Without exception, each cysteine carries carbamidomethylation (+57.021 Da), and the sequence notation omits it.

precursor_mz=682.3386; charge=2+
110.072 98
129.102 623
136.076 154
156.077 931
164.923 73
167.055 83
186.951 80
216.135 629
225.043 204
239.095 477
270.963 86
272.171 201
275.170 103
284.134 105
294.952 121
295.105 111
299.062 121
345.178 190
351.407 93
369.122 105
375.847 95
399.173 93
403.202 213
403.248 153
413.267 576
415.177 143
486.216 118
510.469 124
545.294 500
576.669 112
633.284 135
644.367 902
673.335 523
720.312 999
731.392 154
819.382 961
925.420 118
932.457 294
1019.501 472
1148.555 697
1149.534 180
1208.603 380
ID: SKESLVSFAMQH
Chance of being right: 99%
Other candidates: -
Modifications: none
Error: +1.8 ppm
Explained intensity: 66%
Bonds covered: 10 of 11
Protein's organism: Homo sapiens
Measured neutral mass: 1362.663 Da
Fragment annotation: H immonium at 110.072 | y1 at 156.077 | b2 at 216.135 | y2 at 284.134 | b3 at 345.178 | y3 at 415.177 | y4 at 486.216 | b5 at 545.294 | y5 at 633.284 | b6 at 644.367 | precursor-18^2 at 673.335 | y6 at 720.312 | b7 at 731.392 | y7 at 819.382 | y8 at 932.457 | y9 at 1019.501 | y10 at 1148.555 | b11 at 1208.603

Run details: The sample originates from Homo sapiens. Fragmentation was done with HCD.